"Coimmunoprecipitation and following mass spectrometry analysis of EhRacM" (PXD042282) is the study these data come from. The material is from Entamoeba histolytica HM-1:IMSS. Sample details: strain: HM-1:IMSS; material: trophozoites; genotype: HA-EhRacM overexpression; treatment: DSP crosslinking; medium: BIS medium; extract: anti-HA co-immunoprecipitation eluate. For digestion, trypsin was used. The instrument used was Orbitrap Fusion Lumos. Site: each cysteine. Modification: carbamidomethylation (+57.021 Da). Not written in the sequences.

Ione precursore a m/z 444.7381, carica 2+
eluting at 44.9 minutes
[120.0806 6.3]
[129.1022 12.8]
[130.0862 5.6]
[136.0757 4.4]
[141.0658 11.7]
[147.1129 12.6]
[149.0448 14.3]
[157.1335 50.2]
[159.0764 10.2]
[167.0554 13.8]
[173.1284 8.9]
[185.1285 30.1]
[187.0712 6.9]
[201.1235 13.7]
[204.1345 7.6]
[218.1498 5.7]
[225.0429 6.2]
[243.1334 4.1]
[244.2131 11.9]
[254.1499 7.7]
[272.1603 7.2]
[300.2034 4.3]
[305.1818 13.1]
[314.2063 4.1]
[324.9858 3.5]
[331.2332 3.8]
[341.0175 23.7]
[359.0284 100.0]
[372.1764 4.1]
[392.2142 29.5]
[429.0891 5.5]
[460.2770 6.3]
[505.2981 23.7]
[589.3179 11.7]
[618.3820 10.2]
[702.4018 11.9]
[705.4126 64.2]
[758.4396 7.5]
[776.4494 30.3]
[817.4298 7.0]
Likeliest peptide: ADLEELAK, probability 99%
PTMs: none; Chemical formula: C38H65N9O15; Residues the ladder does not order: none
Fragment matches: 201.1235 is y2-NH3, 129.1022 is y1-H2O, 147.1129 is y1, 702.4018 is y6, 589.3179 is y5, 159.0764 is a2, 272.1603 is a3, 817.4298 is y7, 187.0712 is b2, 460.2770 is y4, 218.1498 is y2, 130.0862 is y1-NH3, 314.2063 is y3-NH3, 331.2332 is y3
Another precursor seems to contribute: LASLISTGK (2+, m/z 445.27): 185.1285 is b2, 204.1345 is y2, 305.1818 is y3, 392.2142 is y4, 505.2981 is y5, 618.3820 is y6, 705.4126 is y7, 776.4494 is y8